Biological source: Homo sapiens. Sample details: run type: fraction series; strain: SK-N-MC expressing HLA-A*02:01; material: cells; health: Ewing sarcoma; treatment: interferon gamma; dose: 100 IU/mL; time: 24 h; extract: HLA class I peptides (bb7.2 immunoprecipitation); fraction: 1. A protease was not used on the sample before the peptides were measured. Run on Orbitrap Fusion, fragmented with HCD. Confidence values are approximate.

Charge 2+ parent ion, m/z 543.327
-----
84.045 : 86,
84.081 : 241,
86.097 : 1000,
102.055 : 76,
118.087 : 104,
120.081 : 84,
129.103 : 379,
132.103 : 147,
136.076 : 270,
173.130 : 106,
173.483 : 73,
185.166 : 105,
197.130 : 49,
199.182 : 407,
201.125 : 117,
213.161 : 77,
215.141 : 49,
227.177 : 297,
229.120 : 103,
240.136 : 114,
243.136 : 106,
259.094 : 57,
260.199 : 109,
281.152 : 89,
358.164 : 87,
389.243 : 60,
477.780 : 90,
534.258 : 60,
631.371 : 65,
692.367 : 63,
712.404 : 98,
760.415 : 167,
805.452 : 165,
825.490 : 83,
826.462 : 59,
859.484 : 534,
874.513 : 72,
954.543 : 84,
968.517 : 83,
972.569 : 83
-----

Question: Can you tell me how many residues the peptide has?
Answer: Length: 9 residues.

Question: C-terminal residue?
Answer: The residue is leucine or isoleucine (L/I).

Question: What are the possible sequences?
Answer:
  LLVEEIEKL (prob. 0.90)
  IIVEELELK (prob. 0.05)

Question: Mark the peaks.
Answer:
84.045,imm. E-H2O
84.081,imm. K-NH3
86.097,imm. L/I
102.055,imm. E
132.103,y1
185.166,LV-CO internal
199.182,a2
201.125,VE-CO internal
213.161,LV internal
215.141,EI-CO internal
227.177,b2
229.120,VE internal
243.136,EI internal
259.094,EE internal
260.199,y2
358.164,VEE internal
389.243,y3
477.780,b8++
631.371,y5
760.415,y6
826.462,b7
859.484,y7
972.569,y8

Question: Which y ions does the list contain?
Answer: y1, y2, y3, y5, y6, y7 and y8.

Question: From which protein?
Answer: Dynein regulatory complex protein 9 (IQCG, Q9H095), residues 290 to 298.

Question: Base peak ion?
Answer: The peak at m/z 86.097 is imm. L/I: the immonium ion of leucine or isoleucine.

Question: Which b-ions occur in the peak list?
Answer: b2, b7 and b8.